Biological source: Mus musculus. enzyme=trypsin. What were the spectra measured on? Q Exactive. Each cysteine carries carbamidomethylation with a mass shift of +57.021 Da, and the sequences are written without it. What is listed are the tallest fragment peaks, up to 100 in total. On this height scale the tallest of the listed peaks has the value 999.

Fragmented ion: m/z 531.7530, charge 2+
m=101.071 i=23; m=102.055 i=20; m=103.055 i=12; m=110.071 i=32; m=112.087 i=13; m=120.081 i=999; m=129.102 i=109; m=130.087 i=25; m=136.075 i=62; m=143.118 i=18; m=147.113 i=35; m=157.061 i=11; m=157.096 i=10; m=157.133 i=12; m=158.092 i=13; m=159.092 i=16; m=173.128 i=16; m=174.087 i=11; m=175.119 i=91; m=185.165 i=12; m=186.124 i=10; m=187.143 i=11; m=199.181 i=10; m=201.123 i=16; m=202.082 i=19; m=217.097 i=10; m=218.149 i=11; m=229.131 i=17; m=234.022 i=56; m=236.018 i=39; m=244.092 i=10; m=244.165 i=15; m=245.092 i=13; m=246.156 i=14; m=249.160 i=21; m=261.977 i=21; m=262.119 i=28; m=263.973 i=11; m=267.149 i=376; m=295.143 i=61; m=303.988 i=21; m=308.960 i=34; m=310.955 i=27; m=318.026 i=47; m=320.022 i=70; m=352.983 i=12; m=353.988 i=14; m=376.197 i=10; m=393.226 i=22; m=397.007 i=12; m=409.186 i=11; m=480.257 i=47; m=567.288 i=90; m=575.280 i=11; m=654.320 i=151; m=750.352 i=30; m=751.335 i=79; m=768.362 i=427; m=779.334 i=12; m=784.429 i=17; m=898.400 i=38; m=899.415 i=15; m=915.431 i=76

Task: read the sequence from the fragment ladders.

Precursor neutral mass is 1061.491 Da (m/z 531.7530, charge state 2+).

y series read C-terminus first; origin at water plus a proton (19.018):
y1 175.119: +156.101 = R
y2 246.156: +71.037 = A
y3 393.226: +147.070 = F
y4 480.257: +87.031 = S
y5 567.288: +87.031 = S
y6 654.320: +87.032 = S
y7 768.362: +114.042 = N
y8 915.431: +147.069 = F
MH+ exceeds the last y ion by 147.07, corresponding to F

From the N-terminus, the b series, with one proton (1.007) as its origin:
b2 295.143: +294.136 = tentatively F + F
b3 409.186: +114.043 = N

Peptide: FFNSSSFAR | calculated mass: 1061.493 Da.

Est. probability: 99%
Marked peaks:
120.081,F immonium
768.362,y(7)
267.149,a(2)
654.320,y(6)
175.119,y(1)
567.288,y(5)
751.335,y(7)-NH3
915.431,y(8)
295.143,b(2)
480.257,y(4)
898.400,y(8)-NH3
750.352,y(7)-H2O
262.119,int(FN)
393.226,y(3)
202.082,int(NS)
229.131,y(2)-NH3
246.156,y(2)
112.087,R-NH3 immonium
158.092,y(1)-NH3
409.186,b(3)
174.087,int(NS-CO)
376.197,y(3)-NH3